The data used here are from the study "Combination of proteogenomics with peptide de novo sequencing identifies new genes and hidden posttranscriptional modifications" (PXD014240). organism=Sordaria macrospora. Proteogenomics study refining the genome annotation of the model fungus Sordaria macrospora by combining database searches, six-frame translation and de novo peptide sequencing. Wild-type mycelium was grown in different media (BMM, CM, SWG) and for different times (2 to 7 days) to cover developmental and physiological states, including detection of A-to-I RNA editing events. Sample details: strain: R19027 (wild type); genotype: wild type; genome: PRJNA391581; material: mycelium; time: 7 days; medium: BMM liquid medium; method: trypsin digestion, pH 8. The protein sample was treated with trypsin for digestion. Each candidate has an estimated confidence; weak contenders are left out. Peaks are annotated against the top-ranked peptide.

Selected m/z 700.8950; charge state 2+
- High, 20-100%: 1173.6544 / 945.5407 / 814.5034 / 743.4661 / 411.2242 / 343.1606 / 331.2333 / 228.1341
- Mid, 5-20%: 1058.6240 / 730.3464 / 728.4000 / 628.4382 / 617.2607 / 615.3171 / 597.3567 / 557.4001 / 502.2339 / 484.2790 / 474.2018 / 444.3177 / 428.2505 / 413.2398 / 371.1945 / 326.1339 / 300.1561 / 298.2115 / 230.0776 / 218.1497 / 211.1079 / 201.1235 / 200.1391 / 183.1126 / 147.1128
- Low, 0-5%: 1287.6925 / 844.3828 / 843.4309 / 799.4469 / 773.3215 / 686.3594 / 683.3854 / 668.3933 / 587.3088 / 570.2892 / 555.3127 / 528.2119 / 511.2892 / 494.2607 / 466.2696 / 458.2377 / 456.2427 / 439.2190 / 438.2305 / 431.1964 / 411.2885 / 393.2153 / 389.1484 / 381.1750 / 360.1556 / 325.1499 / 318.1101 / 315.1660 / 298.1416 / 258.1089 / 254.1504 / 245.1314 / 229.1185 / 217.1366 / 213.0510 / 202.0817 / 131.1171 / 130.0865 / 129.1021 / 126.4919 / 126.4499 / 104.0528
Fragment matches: Imm-M at 104.0528, y1-H2O at 129.1021, y1-NH3 at 130.0865, y1 at 147.1128, a2 at 200.1391, y2-NH3 at 201.1235, int(ND-CO) at 202.0817, b2-NH3 at 211.1079, int(LM-CO) at 217.1366, y2 at 218.1497, b2 at 228.1341, int(DL) at 229.1185, int(ND) at 230.0776, int(LM) at 245.1314, int(ADA) at 258.1089, int(ALI) at 298.2115, int(DAL) at 300.1561, a3 at 315.1660, int(MAD) at 318.1101, b3-H2O at 325.1499, b3-NH3 at 326.1339, y3 at 331.2333, b3 at 343.1606, int(DLM) at 360.1556, int(ADAL) at 371.1945, int(MADA) at 389.1484, int(DALI) at 413.2398, a4 at 428.2505, int(DLMA) at 431.1964, b4-H2O at 438.2305, b4-NH3 at 439.2190, y4 at 444.3177, b4 at 456.2427, int(NDLM) at 474.2018, y5 at 557.4001, y6 at 628.4382, y7 at 743.4661, y8 at 814.5034, b8 at 844.3828, y9 at 945.5407, y10 at 1058.6240, y11 at 1173.6544, y12 at 1287.6925
Possible peptides:
* LNDLMADALILAK (prob. 0.99)
PTMs: none; Formula: C62H109N15O19S; Precursor mass error: +0.7 ppm; Explained intensity: 79%; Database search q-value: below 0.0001; Protein match: Glycylpeptide N-tetradecanoyltransferase (SMACR_07452, A0A8S8ZCQ8); Position in protein: 493-505; Observed mass: 1399.775 Da